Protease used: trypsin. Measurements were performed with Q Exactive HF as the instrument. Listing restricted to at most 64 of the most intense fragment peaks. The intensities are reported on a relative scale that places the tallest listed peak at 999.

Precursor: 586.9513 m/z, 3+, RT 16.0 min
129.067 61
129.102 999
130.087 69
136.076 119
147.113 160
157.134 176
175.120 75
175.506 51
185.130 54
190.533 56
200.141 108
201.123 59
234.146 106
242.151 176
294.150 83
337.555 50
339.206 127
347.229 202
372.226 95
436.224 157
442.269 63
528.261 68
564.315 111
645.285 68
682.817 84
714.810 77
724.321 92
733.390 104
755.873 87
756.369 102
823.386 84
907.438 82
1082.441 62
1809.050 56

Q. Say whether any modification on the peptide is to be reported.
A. Yes, record carbamidomethylation on C5 and oxidation on M14.

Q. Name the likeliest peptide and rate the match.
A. LAKEC[Carbamidomethyl]SYDDIKAAM[Oxidation]K
Probability: 99%

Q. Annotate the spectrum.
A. y1-H2O+ (129.10); y1-NH3+ (130.09); imm(Y) (136.08); y1+ (147.11); a2+ (157.13); b2+ (185.13); y2+ (294.15); y6++ (339.21); y4-CH4SO+ (372.23); y4+ (436.22); b4+ (442.27); y5+ (564.32); y12-H2O++ (714.81); y14++ (823.39); b9+ (1082.44)

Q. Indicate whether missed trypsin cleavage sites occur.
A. 2 skipped, after K3 and K11.

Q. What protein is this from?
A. Glyceraldehyde-3-phosphate dehydrogenase (A0A3G2FQ33), residues 106 to 120.